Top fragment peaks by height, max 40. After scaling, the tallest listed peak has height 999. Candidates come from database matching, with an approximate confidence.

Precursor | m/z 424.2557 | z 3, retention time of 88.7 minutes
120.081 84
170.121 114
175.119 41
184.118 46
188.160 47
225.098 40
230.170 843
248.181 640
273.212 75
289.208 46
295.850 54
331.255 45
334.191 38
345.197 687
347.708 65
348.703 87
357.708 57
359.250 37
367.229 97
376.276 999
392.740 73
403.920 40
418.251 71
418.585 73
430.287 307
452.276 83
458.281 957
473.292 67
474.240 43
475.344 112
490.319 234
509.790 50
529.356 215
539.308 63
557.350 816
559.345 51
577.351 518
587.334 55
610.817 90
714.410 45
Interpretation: (tmt)-DLVHSNK(tmt)
Posterior probability: 99%
Mods: a TMT 6/10/11-plex tag on the N-terminus and a TMT 6/10/11-plex tag on K7
Chemical formula: C50[13C]8H97N13[15N]2O16
Calculated monoisotopic mass: 1269.7447 Da
Mass error: +0.5 ppm
Explained intensity: 76%
Bond coverage: 6 of 6
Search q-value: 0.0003
From protein: Thyroid hormone receptor-associated protein 3 (THRAP3, Q9Y2W1)
Organism: Homo sapiens
Measured neutral mass: 1269.745 Da
Order not fixed by the main ion series: none
Labelled peaks:
120.081 84 unassigned
170.121 114 unassigned
175.119 41 unassigned
184.118 46 unassigned
188.160 47 unassigned
225.098 40 internal HS
230.170 843 tag ion
248.181 640 unassigned
273.212 75 unassigned
289.208 46 unassigned
295.850 54 unassigned
331.255 45 unassigned
334.191 38 unassigned
345.197 687 b1
347.708 65 b4^2+
348.703 87 y4-H2O^2+
357.708 57 y4^2+
359.250 37 y1-NH3
367.229 97 unassigned
376.276 999 y1
392.740 73 unassigned
403.920 40 unassigned
418.251 71 prec-H2O^3+
418.585 73 prec-H2O^3+ iso1
430.287 307 a2
452.276 83 unassigned
458.281 957 b2
473.292 67 y2-NH3
474.240 43 unassigned
475.344 112 unassigned
490.319 234 y2
509.790 50 unassigned
529.356 215 a3
539.308 63 unassigned
557.350 816 b3
559.345 51 y3-H2O
577.351 518 y3
587.334 55 unassigned
610.817 90 unassigned
714.410 45 y4

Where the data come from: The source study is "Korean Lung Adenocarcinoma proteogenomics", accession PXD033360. Taxon: Homo sapiens. Peptides were produced with trypsin as the protease. Spectra from Q Exactive, fragmentation method HCD.